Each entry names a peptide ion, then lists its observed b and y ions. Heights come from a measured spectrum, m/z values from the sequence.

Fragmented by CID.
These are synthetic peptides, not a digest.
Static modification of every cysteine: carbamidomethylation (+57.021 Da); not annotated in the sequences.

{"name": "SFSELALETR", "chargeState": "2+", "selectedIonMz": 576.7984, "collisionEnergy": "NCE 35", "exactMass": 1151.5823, "ms2": [[175.12, 429, "y1"], [235.11, 2388, "b2"], [276.17, 3853, "y2"], [295.17, 42, "y5²⁺"], [322.14, 570, "b3"], [351.71, 40, "y6²⁺"], [405.21, 7256, "y3"], [416.23, 145, "y7²⁺"], [451.18, 2849, "b4"], [459.75, 1378, "y8²⁺"], [518.29, 8120, "y4"], [533.28, 285, "y9²⁺"], [564.27, 3381, "b5"], [589.33, 9219, "y5"], [635.30, 3564, "b6"], [702.41, 3984, "y6"], [748.39, 3652, "b7"], [831.46, 1691, "y7"], [877.43, 2524, "b8"], [918.49, 10000, "y8"], [978.48, 745, "b9"]]}

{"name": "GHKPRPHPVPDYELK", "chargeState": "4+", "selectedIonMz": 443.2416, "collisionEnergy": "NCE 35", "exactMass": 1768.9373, "ms2": [[147.11, 46, "y1"], [162.09, 5, "b3²⁺"], [195.09, 348, "b2"], [195.12, 348, "y3²⁺"], [210.62, 2, "b4²⁺"], [225.13, 3, "b6³⁺"], [260.20, 875, "y2"], [270.82, 27, "b7³⁺"], [276.66, 14, "y4²⁺"], [288.67, 47, "b5²⁺"], [303.17, 500, "b8³⁺"], [323.18, 63, "b3"], [334.17, 4, "y5²⁺"], [336.19, 7637, "b9³⁺"], [337.20, 181, "b6²⁺"], [366.53, 4, "y9³⁺"], [368.55, 50, "b10³⁺"], [382.69, 10000, "y6²⁺"], [389.24, 107, "y3"], [398.88, 8, "y10³⁺"], [405.73, 2769, "b7²⁺"], [406.89, 703, "b11³⁺"], [420.24, 14, "b4"], [432.23, 17, "y7²⁺"], [454.25, 510, "b8²⁺"], [461.24, 103, "b12³⁺"], [480.76, 730, "y8²⁺"], [483.26, 15, "y12³⁺"], [503.79, 5415, "b9²⁺"], [504.26, 6313, "b13³⁺"], [525.96, 168, "y13³⁺"], [552.30, 368, "y4"], [552.31, 368, "b10²⁺"], [571.65, 9, "y14³⁺"], [576.34, 3, "b5"], [609.83, 516, "b11²⁺"], [667.33, 190, "y5"], [673.39, 14, "b6"], [691.36, 453, "b12²⁺"], [724.39, 2, "y12²⁺"], [755.88, 181, "b13²⁺"], [764.38, 4775, "y6"], [810.45, 28, "b7"], [812.42, 219, "b14²⁺"]]}

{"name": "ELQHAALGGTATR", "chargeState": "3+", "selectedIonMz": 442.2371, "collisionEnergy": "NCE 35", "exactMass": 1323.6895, "ms2": [[174.11, 50, "y3²⁺"], [175.12, 271, "y1"], [224.63, 797, "y4²⁺"], [243.13, 314, "b2"], [253.14, 1158, "y5²⁺"], [254.63, 24, "b4²⁺"], [276.17, 1747, "y2"], [281.65, 1086, "y6²⁺"], [290.15, 66, "b5²⁺"], [325.67, 1495, "b6²⁺"], [338.19, 3516, "y7²⁺"], [347.20, 4670, "y3"], [371.19, 78, "b3"], [373.71, 5625, "y8²⁺"], [409.23, 136, "y9²⁺"], [410.72, 7026, "b8²⁺"], [439.23, 9, "b9²⁺"], [448.25, 1659, "y4"], [477.76, 311, "y10²⁺"], [489.75, 1825, "b10²⁺"], [505.27, 5737, "y5"], [508.25, 385, "b4"], [525.27, 1113, "b11²⁺"], [541.79, 829, "y11²⁺"], [562.29, 10000, "y6"], [575.80, 430, "b12²⁺"], [579.29, 240, "b5"], [598.33, 77, "y12²⁺"], [650.33, 3511, "b6"], [675.38, 1061, "y7"], [746.42, 1400, "y8"], [763.41, 2322, "b7"], [820.43, 676, "b8"], [877.45, 199, "b9"], [978.50, 7, "b10"]]}

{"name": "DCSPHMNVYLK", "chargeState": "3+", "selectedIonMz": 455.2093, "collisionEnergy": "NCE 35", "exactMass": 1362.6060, "ms2": [[147.11, 140, "y1"], [260.20, 223, "y2"], [276.06, 1473, "b2"], [299.11, 202, "b5²⁺"], [318.69, 33, "y5²⁺"], [363.10, 186, "b3"], [364.63, 74, "b6²⁺"], [384.21, 458, "y6²⁺"], [421.65, 101, "b7²⁺"], [423.26, 507, "y3"], [452.74, 11, "y7²⁺"], [460.15, 14, "b4"], [471.18, 38, "b8²⁺"], [501.27, 3923, "y8²⁺"], [522.33, 112, "y4"], [544.78, 10000, "y9²⁺"], [552.72, 127, "b9²⁺"], [597.21, 157, "b5"], [609.26, 57, "b10²⁺"], [636.37, 577, "y5"], [728.25, 11, "b6"], [767.41, 622, "y6"], [842.29, 6, "b7"], [904.47, 54, "y7"], [941.36, 27, "b8"], [1104.42, 34, "b9"]]}

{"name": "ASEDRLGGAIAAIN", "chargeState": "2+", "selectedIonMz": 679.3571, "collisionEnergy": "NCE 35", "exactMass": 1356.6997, "ms2": [[246.14, 236, "y2"], [288.12, 18, "b3"], [317.18, 201, "y3"], [388.22, 615, "y4"], [403.15, 43, "b4"], [429.21, 26, "b9²⁺"], [485.75, 204, "b10²⁺"], [501.30, 200, "y5"], [521.27, 1227, "b11²⁺"], [556.79, 10000, "b12²⁺"], [559.25, 307, "b5"], [572.34, 175, "y6"], [613.33, 7793, "b13²⁺"], [629.36, 89, "y7"], [672.33, 553, "b6"], [729.35, 340, "b7"], [786.37, 118, "b8"], [799.47, 129, "y9"], [857.41, 709, "b9"], [955.57, 95, "y10"], [970.50, 2759, "b10"], [1041.53, 1619, "b11"], [1112.57, 2524, "b12"], [1199.64, 14, "y12"], [1225.65, 55, "b13"]]}

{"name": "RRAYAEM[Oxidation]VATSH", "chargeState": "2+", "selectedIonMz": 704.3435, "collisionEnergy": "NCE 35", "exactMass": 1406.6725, "ms2": [[243.11, 562, "y2"], [313.21, 664, "b2"], [344.16, 812, "y3"], [374.20, 761, "b6²⁺"], [384.25, 148, "b3"], [415.19, 503, "y4"], [447.72, 651, "b7²⁺"], [512.72, 44, "y9²⁺"], [514.26, 427, "y5"], [532.77, 1547, "b9²⁺"], [547.31, 723, "b4"], [548.24, 329, "y10²⁺"], [583.29, 1964, "b10²⁺"], [618.35, 2416, "b5"], [626.29, 1503, "y11²⁺"], [626.81, 10000, "b11²⁺"], [661.30, 3816, "y6"], [747.39, 4639, "b6"], [790.34, 114, "y7"], [861.38, 278, "y8"], [894.43, 356, "b7"], [993.49, 627, "b8"], [1024.44, 771, "y9"], [1064.53, 152, "b9"], [1095.48, 729, "y10"], [1165.58, 148, "b10"], [1251.58, 269, "y11"], [1252.61, 372, "b11"]]}

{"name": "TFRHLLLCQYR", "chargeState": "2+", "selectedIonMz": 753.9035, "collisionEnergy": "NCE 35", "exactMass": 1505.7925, "ms2": [[249.12, 357, "b2"], [328.19, 98, "b5²⁺"], [338.18, 259, "y2"], [370.18, 202, "y5²⁺"], [384.73, 139, "b6²⁺"], [405.22, 3149, "b3"], [441.27, 237, "b7²⁺"], [466.24, 1093, "y3"], [483.27, 268, "y7²⁺"], [521.29, 609, "b8²⁺"], [542.28, 784, "b4"], [551.79, 1069, "y8²⁺"], [585.32, 1279, "b9²⁺"], [626.27, 3025, "y4"], [629.85, 1896, "y9²⁺"], [655.37, 1501, "b5"], [666.85, 1096, "b10²⁺"], [703.38, 1234, "y10²⁺"], [739.36, 3870, "y5"], [768.45, 1638, "b6"], [852.44, 5244, "y6"], [881.54, 2900, "b7"], [965.52, 3669, "y7"], [1041.57, 797, "b8"], [1102.58, 10000, "y8"], [1169.62, 1245, "b9"], [1258.68, 19, "y9"], [1332.69, 2090, "b10"]]}

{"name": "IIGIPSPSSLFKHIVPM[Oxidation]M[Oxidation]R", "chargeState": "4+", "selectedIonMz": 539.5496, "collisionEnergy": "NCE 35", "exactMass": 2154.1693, "ms2": [[175.12, 8, "y1"], [227.18, 991, "b2"], [235.10, 6, "y3²⁺"], [283.62, 562, "y4²⁺"], [284.20, 562, "b3"], [305.82, 5, "y7³⁺"], [322.15, 7, "y2"], [333.16, 13, "y5²⁺"], [348.52, 11, "y8³⁺"], [389.70, 68, "y6²⁺"], [397.28, 553, "b4"], [397.54, 553, "y9³⁺"], [435.24, 21, "y10³⁺"], [464.25, 22, "y11³⁺"], [469.19, 49, "y3"], [493.26, 32, "y12³⁺"], [494.33, 64, "b5"], [497.63, 117, "b14³⁺"], [522.28, 321, "y8²⁺"], [525.61, 372, "y13³⁺"], [530.65, 274, "b15³⁺"], [554.62, 42, "y14³⁺"], [563.00, 23, "b16³⁺"], [566.24, 612, "y4"], [581.37, 414, "b6"], [595.81, 80, "y9²⁺"], [612.01, 17, "b17³⁺"], [620.87, 25, "b12²⁺"], [624.67, 224, "y16³⁺"], [643.67, 10000, "y17³⁺"], [652.35, 52, "y10²⁺"], [665.31, 82, "y5"], [681.37, 907, "y18³⁺"], [689.40, 83, "b13²⁺"], [695.87, 79, "y11²⁺"], [739.39, 56, "y12²⁺"], [745.94, 53, "b14²⁺"], [778.40, 45, "y6"], [787.91, 270, "y13²⁺"], [795.47, 228, "b15²⁺"], [831.43, 72, "y14²⁺"], [852.48, 15, "b9"], [879.96, 884, "y15²⁺"], [915.45, 6, "y7"], [936.50, 4, "y16²⁺"], [965.57, 11, "b10"], [991.04, 2, "b18²⁺"], [1112.64, 1, "b11"]]}

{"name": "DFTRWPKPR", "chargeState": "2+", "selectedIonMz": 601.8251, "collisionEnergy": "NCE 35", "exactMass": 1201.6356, "ms2": [[175.12, 210, "y1"], [249.16, 44, "y4²⁺"], [263.10, 131, "b2"], [272.17, 371, "y2"], [342.20, 69, "y5²⁺"], [364.15, 119, "b3"], [400.27, 126, "y3"], [402.20, 98, "b6²⁺"], [420.25, 226, "y6²⁺"], [466.24, 184, "b7²⁺"], [470.78, 330, "y7²⁺"], [497.32, 1215, "y4"], [514.77, 380, "b8²⁺"], [520.25, 1020, "b4"], [544.31, 10000, "y8²⁺"], [683.40, 1556, "y5"], [706.33, 559, "b5"], [803.38, 130, "b6"], [839.50, 82, "y6"], [931.48, 775, "b7"], [940.55, 56, "y7"], [1028.53, 315, "b8"]]}

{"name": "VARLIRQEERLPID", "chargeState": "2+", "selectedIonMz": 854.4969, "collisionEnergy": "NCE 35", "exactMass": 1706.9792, "ms2": [[327.21, 340, "b3"], [344.18, 137, "y3"], [419.27, 80, "b7²⁺"], [436.23, 30, "y7²⁺"], [440.30, 93, "b4"], [457.27, 157, "y4"], [483.80, 249, "b8²⁺"], [500.26, 29, "y8²⁺"], [548.32, 341, "b9²⁺"], [553.38, 176, "b5"], [578.31, 164, "y9²⁺"], [613.37, 1327, "y5"], [626.37, 1489, "b10²⁺"], [682.91, 1444, "b11²⁺"], [691.39, 418, "y11²⁺"], [709.48, 818, "b6"], [731.44, 648, "b12²⁺"], [742.41, 2932, "y6"], [769.44, 485, "y12²⁺"], [787.98, 10000, "b13²⁺"], [837.54, 7368, "b7"], [871.45, 73, "y7"], [966.58, 3184, "b8"], [999.51, 227, "y8"], [1095.63, 1265, "b9"], [1155.61, 35, "y9"], [1251.73, 57, "b10"], [1268.70, 86, "y10"], [1364.81, 30, "b11"], [1381.78, 68, "y11"]]}

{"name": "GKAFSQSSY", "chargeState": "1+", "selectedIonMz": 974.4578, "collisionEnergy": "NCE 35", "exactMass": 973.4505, "ms2": [[356.15, 533, "y3"], [404.23, 2297, "b4"], [484.20, 914, "y4"], [491.26, 2421, "b5"], [571.24, 1626, "y5"], [619.32, 5996, "b6"], [706.35, 6899, "b7"], [718.30, 2463, "y6"], [789.34, 2390, "y7"], [793.38, 10000, "b8"], [917.44, 279, "y8"]]}

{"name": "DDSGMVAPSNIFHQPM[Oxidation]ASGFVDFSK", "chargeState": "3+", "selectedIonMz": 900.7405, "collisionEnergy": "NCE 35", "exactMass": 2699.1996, "ms2": [[298.16, 27, "y5²⁺"], [318.09, 48, "b3"], [375.11, 119, "b4"], [381.21, 116, "y3"], [400.20, 42, "y7²⁺"], [443.72, 47, "y8²⁺"], [479.24, 38, "y9²⁺"], [496.24, 120, "y4"], [506.16, 546, "b5"], [601.28, 176, "y11²⁺"], [605.22, 966, "b6"], [665.31, 97, "y12²⁺"], [676.26, 1316, "b7"], [686.30, 148, "b13²⁺"], [733.84, 376, "y13²⁺"], [742.38, 172, "y6"], [750.33, 169, "b14²⁺"], [773.31, 126, "b8"], [798.86, 115, "b15²⁺"], [799.40, 282, "y7"], [807.37, 535, "y14²⁺"], [860.35, 121, "b9"], [863.92, 412, "y15²⁺"], [872.38, 648, "b16²⁺"], [886.43, 173, "y8"], [920.94, 98, "y16²⁺"], [951.41, 195, "b18²⁺"], [957.47, 226, "y9"], [964.45, 297, "y17²⁺"], [974.39, 106, "b10"], [979.92, 19, "b19²⁺"], [1012.98, 10000, "y18²⁺"], [1048.50, 9551, "y19²⁺"], [1053.46, 81, "b20²⁺"], [1087.47, 312, "b11"], [1098.03, 4487, "y20²⁺"], [1102.99, 258, "b21²⁺"], [1104.50, 92, "y10"], [1160.50, 158, "b22²⁺"], [1163.55, 584, "y21²⁺"], [1201.56, 258, "y11"], [1234.54, 210, "b12"], [1235.58, 161, "y23²⁺"], [1277.55, 124, "b24²⁺"], [1293.09, 29, "y24²⁺"], [1371.60, 97, "b13"], [1466.67, 36, "y13"], [1499.66, 29, "b14"], [1726.83, 8, "y15"], [1814.78, 16, "b17"]]}